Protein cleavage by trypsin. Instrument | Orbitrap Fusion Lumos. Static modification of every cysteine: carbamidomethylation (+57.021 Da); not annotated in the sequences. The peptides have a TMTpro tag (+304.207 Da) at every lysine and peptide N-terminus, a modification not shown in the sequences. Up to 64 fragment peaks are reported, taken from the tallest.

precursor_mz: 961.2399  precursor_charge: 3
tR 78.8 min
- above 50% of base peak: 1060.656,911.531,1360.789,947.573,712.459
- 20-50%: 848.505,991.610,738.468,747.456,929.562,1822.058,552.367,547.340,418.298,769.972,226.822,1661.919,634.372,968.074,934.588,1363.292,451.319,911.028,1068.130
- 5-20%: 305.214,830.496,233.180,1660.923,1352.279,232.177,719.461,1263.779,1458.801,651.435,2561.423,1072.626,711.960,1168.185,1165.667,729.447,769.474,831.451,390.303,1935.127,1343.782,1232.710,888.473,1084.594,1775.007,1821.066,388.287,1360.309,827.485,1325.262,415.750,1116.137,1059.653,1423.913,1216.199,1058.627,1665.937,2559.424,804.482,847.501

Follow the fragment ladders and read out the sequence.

The precursor's neutral mass is 2880.698 Da, given m/z 961.2399 and charge 3+.

y series read C-terminus first; origin at water plus a proton (19.018):
y1 451.319: +432.301 = K(+304.21)
y2 552.367: +101.048 = T
y3 651.435: +99.068 = V
y4 738.468: +87.033 = S
y6 934.588: +196.120 = perhaps P + V (order unknown)
y7 991.610: +57.022 = G
y8 1423.913: +432.303 = K(+304.21)
y ion 1822.058: +398.145 = an unread stretch
y ion 1935.127: +113.069 = L/I
Step from the last y ion to MH+: 946.58 = an unread stretch

b series, read from the N-terminus, beginning at a proton (1.007):
b1 418.298: +417.291 = L/I with the terminal +304.21
b2 547.340: +129.042 = E
b3 634.372: +87.032 = S
b4 747.456: +113.084 = L/I
b5 848.505: +101.049 = T
b6 947.573: +99.068 = V
b7 1060.656: +113.083 = L/I
b ion 1343.782: +283.126 = perhaps P + W (order unknown)
b ion 1458.801: +115.019 = D

So far the sequence reads LESLTVL[283.126]DKG[196.120]SVTK, with masses in place of the unread parts. L stands for leucine or isoleucine, which have the same mass.

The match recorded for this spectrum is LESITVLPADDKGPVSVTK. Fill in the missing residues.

283.126 = PAD (calculated 283.117)
196.120 = PV (calculated 196.121)
The peptide's calculated mass is 2880.699 Da.

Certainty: very high, 99%
Peaks accounted for: 305.214 intact tag, 390.303 a1, 418.298 b1, 451.319 y1, 547.340 b2, 552.367 y2, 634.372 b3, 651.435 y3, 712.459 y8^2, 719.461 a4, 729.447 b4-18, 738.468 y4, 747.456 b4, 769.972 y9^2, 827.485 y10^2, 830.496 b5-18, 831.451 int PADDK, 848.505 b5, 888.473 int PADDKG, 911.531 y12^2, 929.562 b6-18, 934.588 y6, 947.573 b6, 968.074 y13^2, 991.610 y7, 1060.656 b7, 1068.130 y15^2, 1072.626 b15^2, 1116.137 b16^2, 1165.667 b17^2, 1168.185 y17^2, 1216.199 b18^2, 1232.710 y18^2, 1343.782 b10, 1423.913 y8, 1458.801 b11, 1822.058 y12, 1935.127 y13